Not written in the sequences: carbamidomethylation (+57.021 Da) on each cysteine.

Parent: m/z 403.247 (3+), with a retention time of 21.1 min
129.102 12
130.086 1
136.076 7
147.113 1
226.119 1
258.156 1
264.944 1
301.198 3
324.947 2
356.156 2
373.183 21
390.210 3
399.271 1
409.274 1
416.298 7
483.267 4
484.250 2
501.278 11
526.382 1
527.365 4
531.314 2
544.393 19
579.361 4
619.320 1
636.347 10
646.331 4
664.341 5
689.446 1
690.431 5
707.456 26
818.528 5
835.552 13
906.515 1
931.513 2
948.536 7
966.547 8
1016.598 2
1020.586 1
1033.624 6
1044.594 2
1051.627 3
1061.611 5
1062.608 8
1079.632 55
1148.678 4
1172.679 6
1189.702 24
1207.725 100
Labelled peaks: {"147.113": "y1 +K", "416.298": "y3 +RL", "544.393": "y4 +K", "707.456": "y5 +Y", "835.552": "y6 +K", "1051.627": "y8 +TD", "258.156": "b2 +RT", "373.183": "b3 +D", "501.278": "b4 +K", "664.341": "b5 +Y", "948.536": "b7 +KR", "531.314": "b8++ +L", "129.102": "y1-H2O", "130.086": "y1-NH3", "399.271": "y3-NH3", "526.382": "y4-H2O", "527.365": "y4-NH3", "690.431": "y5-NH3", "818.528": "y6-NH3", "1033.624": "y8-H2O", "356.156": "b3-NH3", "483.267": "b4-H2O", "484.250": "b4-NH3", "646.331": "b5-H2O", "931.513": "b7-NH3", "1044.594": "b8-NH3", "636.347": "a5", "1207.725": "p", "136.076": "Y immonium"}
Peptide matches:
* RTDKYKRLK (prob. 0.99)
Chemical formula: C53H94N18O14
Explained intensity: 68%
Backbone bonds with an ion: 8 of 8
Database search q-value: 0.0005
From protein: Calcium load-activated calcium channel (TMCO1, Q9UM00)
Protein positions: 83-91

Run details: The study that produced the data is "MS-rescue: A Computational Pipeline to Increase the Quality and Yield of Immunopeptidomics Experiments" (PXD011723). In terms of species, the sample is from Homo sapiens. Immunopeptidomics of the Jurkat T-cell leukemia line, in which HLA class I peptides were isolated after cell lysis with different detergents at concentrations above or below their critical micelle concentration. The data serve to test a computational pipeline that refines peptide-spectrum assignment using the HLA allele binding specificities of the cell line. Protease: none. Spectra from Orbitrap Fusion Lumos.